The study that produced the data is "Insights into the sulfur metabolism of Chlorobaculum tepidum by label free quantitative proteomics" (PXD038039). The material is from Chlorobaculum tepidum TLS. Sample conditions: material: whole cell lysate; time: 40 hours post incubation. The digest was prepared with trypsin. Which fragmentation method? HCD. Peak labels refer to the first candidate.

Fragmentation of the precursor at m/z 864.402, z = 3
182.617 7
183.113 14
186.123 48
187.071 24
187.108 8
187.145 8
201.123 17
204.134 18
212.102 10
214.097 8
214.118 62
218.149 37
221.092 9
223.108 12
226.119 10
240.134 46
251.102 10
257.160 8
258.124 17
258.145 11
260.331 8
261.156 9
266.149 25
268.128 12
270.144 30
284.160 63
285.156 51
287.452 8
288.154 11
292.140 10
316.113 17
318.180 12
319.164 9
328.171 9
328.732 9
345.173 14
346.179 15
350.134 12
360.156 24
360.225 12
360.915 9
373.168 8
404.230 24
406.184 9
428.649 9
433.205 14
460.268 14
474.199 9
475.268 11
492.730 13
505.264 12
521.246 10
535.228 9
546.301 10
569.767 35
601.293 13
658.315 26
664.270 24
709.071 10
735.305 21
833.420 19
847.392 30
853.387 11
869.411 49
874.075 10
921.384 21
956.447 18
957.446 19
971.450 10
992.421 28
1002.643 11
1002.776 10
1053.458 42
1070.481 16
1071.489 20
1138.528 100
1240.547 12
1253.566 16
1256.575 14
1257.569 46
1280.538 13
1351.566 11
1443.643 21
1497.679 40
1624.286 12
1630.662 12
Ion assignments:
ion	m/z
y2	218.15
y3	404.23
y4	475.27
y7	847.39
y8++	492.73
y9++	521.25
y10	1138.53
y10++	569.77
y11	1253.57
y13	1497.68
b2	201.12
b2-H2O	183.11
b3-H2O	284.16
int(STV-H2O)	270.14
int(STV)	288.15
int(PGH)	292.14
int(GEE)	316.11
int(YGE)	350.13
int(PFD)	360.16
int(PGHN)	406.18
int(PGHNE)	535.23
int(PGHNEE)	664.27
Best hit: LSTVSYGEEKPFDPGHNEEAWAK [probable, 90%]
Modifications: none
Elemental formula: C116H167N29O39
Monoisotopic mass: 2590.1976 Da
Backbone bonds with an ion: 10 of 22
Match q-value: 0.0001
Protein: Peptidoglycan-associated lipoprotein (pal, Q8KEP8)
Residues: 139-161
Organism: Chlorobaculum tepidum
Observed mass: 2590.184 Da
Probably mixed in: NVAWWNSPNGPANDGK [z=2] - y2 204.13, b2 214.12, b3 285.16, y3 319.16, y4 433.21, y6 601.29, y7 658.32, y9 869.41, y10 956.45, y11 1070.48